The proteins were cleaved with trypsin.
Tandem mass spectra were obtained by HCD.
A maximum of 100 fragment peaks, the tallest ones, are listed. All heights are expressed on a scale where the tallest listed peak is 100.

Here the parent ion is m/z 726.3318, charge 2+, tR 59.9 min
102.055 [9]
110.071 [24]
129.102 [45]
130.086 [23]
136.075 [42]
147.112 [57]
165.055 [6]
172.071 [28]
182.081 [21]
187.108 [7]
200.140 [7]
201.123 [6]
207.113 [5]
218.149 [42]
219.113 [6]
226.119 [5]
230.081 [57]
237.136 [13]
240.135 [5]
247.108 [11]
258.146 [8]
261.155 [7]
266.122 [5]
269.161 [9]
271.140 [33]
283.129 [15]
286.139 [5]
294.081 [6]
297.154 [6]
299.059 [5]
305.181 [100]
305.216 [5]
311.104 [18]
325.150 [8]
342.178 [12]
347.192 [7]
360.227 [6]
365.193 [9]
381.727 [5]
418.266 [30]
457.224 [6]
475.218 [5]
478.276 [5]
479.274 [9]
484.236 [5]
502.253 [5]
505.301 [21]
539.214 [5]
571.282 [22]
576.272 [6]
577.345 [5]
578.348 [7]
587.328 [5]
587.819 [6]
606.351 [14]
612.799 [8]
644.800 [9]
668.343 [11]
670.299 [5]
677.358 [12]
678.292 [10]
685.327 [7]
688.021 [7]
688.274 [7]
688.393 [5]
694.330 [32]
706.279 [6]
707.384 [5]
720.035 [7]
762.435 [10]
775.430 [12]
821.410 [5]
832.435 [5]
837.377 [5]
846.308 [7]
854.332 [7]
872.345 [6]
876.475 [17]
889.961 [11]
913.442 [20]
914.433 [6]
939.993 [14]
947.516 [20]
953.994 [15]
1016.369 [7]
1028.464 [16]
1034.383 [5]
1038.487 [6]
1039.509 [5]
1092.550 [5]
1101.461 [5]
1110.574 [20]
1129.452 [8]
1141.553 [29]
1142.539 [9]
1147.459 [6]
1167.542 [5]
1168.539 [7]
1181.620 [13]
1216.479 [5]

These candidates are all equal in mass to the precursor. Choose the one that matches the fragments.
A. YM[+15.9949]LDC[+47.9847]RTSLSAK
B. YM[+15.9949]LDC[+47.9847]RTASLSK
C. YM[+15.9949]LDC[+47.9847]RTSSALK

A. Matching the b and y ions to the spectrum gives 19 for A, 14 for B and 16 for C.

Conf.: 0.90
Peak assignments: y1+ = 147.112; y2+ = 218.149; y3+ = 305.181; y4+ = 418.266; y5+ = 505.301; y6+ = 606.351; y7+ = 762.435; y7++ = 381.727; y8+ = 913.442; y8++ = 457.224; y9+ = 1028.464; y10+ = 1141.553; y10++ = 571.282; y11++ = 644.800; b2+ = 311.104; b4+ = 539.214; b6+ = 846.308; b8+ = 1034.383; b9+ = 1147.459; y1-H2O+ = 129.102; y1-NH3+ = 130.086; y2-H2O+ = 200.140; y2-NH3+ = 201.123; y11-CH4SO++ = 612.799; b2-CH4SO+ = 247.108; b4-CH4SO+ = 475.218; b8-H2O+ = 1016.369; b9-H2O+ = 1129.452; b10-H2O+ = 1216.479; prec-CH4SO++ = 694.330; immonium Y = 136.075